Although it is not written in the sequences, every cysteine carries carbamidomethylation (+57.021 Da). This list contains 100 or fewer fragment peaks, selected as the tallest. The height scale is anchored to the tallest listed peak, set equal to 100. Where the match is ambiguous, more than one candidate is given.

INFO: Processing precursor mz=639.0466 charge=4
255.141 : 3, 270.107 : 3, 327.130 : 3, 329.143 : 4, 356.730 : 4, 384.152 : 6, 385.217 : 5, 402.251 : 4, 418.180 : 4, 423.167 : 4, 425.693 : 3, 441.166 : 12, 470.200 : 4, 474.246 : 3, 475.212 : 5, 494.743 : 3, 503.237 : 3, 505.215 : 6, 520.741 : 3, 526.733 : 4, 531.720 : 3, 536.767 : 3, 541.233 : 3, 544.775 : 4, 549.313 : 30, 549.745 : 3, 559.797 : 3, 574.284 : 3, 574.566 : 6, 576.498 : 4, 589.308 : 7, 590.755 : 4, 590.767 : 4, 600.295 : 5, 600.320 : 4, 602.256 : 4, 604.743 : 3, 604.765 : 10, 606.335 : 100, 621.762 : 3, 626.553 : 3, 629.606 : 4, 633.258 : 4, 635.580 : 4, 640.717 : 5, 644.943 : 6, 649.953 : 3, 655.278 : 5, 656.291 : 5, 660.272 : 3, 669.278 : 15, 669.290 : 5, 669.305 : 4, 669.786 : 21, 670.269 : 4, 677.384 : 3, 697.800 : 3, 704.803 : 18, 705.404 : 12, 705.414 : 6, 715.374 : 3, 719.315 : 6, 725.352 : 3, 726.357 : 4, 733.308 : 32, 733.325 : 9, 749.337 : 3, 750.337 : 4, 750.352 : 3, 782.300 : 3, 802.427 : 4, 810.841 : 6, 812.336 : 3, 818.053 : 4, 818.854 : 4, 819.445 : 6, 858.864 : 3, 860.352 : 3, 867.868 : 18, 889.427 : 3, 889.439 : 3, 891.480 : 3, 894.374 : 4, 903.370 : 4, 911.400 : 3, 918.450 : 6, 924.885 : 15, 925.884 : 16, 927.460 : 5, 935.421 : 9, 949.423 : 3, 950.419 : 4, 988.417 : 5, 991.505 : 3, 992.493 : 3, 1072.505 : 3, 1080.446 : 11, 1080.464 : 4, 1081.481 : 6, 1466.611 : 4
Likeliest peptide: SIEMHHE[+14.0157]AMQEAGPGDNVGFNIR
Probability: 0.55
Alternative assignments: SIE[+14.0157]MHHEAMQEAGPGDNVGFNIR (prob. 0.20)
Neutral mass: 2552.157 Da
Fragment annotation for the first candidate: 402.251 -> y3, 549.313 -> y4, 606.335 -> y5, 705.404 -> y6, 819.445 -> y7, 991.505 -> y9, 544.775 -> y10(2+), 949.423 -> b8, 475.212 -> b8(2+), 1080.464 -> b9, 604.765 -> b10(2+), 669.290 -> b11(2+), 704.803 -> b12(2+), 470.200 -> b12(3+), 733.308 -> b13(2+), 867.868 -> b16(2+), 924.885 -> b17(2+), 649.953 -> b18(3+), 385.217 -> y3-NH3, 589.308 -> y5-NH3, 802.427 -> y7-NH3, 600.295 -> y12-NH3(2+), 531.720 -> b9-H2O(2+), 660.272 -> b11-H2O(2+), 858.864 -> b16-H2O(2+), 270.107 -> PGD internal, 327.130 -> GPGD internal, 329.143 -> QEA internal, 384.152 -> PGDN internal, 418.180 -> HHE[+14.0157] internal, 950.419 -> b8+i

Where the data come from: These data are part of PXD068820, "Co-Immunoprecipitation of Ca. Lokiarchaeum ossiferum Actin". Biological source: Candidatus Lokiarchaeum ossiferum. Sample conditions: material: formaldehyde-crosslinked cell lysate; treatment: anti-Lokiactin antibody pull-down; extract: immunoprecipitation, on-bead digest. Proteolysis was carried out with trypsin. Acquired on timsTOF HT.